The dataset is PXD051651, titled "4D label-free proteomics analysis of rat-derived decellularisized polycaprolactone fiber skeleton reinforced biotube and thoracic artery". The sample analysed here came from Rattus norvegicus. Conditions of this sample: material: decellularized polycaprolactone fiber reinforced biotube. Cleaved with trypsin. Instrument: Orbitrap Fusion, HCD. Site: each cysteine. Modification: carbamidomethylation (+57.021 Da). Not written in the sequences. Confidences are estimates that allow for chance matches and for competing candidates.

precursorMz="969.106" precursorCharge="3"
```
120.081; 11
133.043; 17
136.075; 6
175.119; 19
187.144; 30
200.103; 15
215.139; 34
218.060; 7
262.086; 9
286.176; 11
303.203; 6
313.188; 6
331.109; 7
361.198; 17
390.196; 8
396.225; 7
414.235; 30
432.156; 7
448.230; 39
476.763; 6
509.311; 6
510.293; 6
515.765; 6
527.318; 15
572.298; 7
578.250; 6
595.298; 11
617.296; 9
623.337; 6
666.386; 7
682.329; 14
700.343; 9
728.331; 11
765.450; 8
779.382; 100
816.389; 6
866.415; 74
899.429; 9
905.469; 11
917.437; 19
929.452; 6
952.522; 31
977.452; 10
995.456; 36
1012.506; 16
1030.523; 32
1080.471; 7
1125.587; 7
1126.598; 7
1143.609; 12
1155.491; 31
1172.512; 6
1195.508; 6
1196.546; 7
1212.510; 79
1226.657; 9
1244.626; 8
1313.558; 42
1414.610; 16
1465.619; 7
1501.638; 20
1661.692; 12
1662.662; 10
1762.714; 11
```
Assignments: y1 (175.119), y2 (361.198), y3 (448.230), y4 (595.298), y5 (682.329), y6 (779.382), y6 2+ (390.196), y7 (866.415), y8 (995.456), y9 (1155.491), y9 2+ (578.250), y10 (1212.510), y11 (1313.558), y12 (1414.610), y13 (1501.638), y15 (1762.714), b2 (215.139), b3 (286.176), b4 (414.235), b5 (527.318), b9 (917.437), b10 (1030.523), b11 (1143.609), y8-H2O (977.452), b4-H2O (396.225), b5-H2O (509.311), b5-NH3 (510.293), b9-H2O (899.429), b10-H2O (1012.506), a2 (187.144), internal-AQ (200.103), internal-GC (218.060), internal-TC (262.086), internal-LAQ (313.188), imm F (120.081), imm C(cam) (133.043)
Candidate: TLAQIGDSMLLTCSTTGCESPSFSWR
Est. probability: 0.99
Alternative assignments: nothing close
Explained intensity: 78%; Backbone bonds with an ion: 20 of 25; Protein match: Vascular cell adhesion protein 1 (Vcam1, P29534); Location: 35-60; Protein's organism: Rattus norvegicus; Precursor neutral mass: 2904.296 Da; Order not fixed by the main ion series: T1-L2, G6-M9, T12-C13